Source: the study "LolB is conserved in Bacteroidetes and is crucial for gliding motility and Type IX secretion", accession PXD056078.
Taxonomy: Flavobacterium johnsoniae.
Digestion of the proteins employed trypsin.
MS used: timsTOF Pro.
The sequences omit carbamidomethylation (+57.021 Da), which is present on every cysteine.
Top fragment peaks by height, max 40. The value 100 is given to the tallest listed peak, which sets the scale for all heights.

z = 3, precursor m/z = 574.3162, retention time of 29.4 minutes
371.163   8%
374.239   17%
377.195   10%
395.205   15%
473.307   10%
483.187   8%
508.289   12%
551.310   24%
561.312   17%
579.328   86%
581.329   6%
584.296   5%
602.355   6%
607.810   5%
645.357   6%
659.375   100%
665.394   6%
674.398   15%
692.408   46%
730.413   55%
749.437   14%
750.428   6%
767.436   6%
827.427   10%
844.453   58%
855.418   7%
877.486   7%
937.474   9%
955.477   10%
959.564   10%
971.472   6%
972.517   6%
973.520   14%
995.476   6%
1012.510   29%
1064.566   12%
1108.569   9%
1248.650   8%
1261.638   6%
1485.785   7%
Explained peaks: 374.239 is y4; 377.195 is b4-H2O; 395.205 is b4; 473.307 is y5; 508.289 is b5; 561.312 is b6-H2O; 579.328 is b6; 602.355 is y6; 659.375 is y7; 674.398 is b7-H2O; 692.408 is b7; 730.413 is y8; 749.437 is b8; 827.427 is y9-NH3; 844.453 is y9; 877.486 is b9; 955.477 is y10-NH3; 972.517 is y10; 973.520 is b10-H2O; 1012.510 is y11-NH3; 1248.650 is b13
Candidates, best first: {"GHTVIAIGQNAGEVAGVK": "99%"}
Molecular formula: C74H125N23O24; Monoisotopic mass: 1719.9268 Da; Precursor mass error: -0.0 ppm; Share of listed intensity explained: 78%; Backbone bonds with an ion: 11 of 17; Source protein: CoA-binding domain-containing protein (Fjoh_0363, A5FN25); Species: Flavobacterium johnsoniae; Precursor neutral mass: 1719.927 Da; Residues the ladder does not order: G1-V4, A15-K18